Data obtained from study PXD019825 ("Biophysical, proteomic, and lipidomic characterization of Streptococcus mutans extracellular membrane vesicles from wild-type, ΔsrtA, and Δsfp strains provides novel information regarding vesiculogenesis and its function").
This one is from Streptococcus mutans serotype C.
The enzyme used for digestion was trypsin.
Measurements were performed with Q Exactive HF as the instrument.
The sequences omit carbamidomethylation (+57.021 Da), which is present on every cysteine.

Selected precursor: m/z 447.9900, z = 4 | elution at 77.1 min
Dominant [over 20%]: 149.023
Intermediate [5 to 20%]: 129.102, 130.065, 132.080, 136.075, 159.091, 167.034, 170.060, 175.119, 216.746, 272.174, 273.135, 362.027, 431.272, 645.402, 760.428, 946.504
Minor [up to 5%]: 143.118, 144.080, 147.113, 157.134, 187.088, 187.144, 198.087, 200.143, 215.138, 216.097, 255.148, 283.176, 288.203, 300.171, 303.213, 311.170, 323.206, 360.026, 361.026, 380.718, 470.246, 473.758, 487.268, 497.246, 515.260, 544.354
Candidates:
  WLGGTLTNWDTIQKR, very strong, 99%
Molecular formula: C81H125N23O23 | Error: -0.5 ppm | Intensity explained: 35% | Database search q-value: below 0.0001 | Organism: Streptococcus mutans | Residues whose order the peaks leave open: W1-L2, G3-T5, L6-N8
Ion assignments: imm. W at 159.091; y1 at 175.119; int GGT-H2O at 198.087; int GGT at 216.097; a2 at 272.174; b2 at 300.171; y2 at 303.213; y5²⁺ at 323.206; y6²⁺ at 380.718; y3 at 431.272; y7²⁺ at 473.758; a5 at 487.268; b5-H2O at 497.246; b5 at 515.260; y4 at 544.354; y5 at 645.402; y6 at 760.428; y7 at 946.504